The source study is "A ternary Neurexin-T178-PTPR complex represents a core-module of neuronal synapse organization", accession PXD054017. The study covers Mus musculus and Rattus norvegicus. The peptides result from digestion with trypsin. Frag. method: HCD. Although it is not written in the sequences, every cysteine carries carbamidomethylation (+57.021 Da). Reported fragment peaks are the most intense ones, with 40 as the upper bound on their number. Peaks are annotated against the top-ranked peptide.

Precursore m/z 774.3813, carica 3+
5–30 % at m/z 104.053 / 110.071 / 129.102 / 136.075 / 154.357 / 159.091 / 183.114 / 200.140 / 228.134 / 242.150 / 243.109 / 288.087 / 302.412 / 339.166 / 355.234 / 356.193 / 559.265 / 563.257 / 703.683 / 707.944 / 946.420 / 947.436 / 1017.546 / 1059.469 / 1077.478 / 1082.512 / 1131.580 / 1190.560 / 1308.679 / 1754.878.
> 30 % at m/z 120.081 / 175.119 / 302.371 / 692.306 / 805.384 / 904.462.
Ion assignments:
mz,ion
104.05,imm M
120.08,imm F
175.12,y_1
200.14,internal NL-28
228.13,internal NL
243.11,b_2
339.17,b_3-17
356.19,b_3
563.26,y_4
692.31,y_5
805.38,y_6
904.46,y_7
946.42,b_8
1017.55,y_8
1059.47,b_9-18
1077.48,b_9
1131.58,y_9
1190.56,b_10
Top candidate: QNLFQEEGMINLVLECIDR [confident, 99%]
Calculated mass: 2320.1192 Da
Mass error: +1.3 ppm
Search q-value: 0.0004
Neutral mass: 2320.122 Da
Order not shown by the fragments: Q1-N2, F4-G8, C16-D18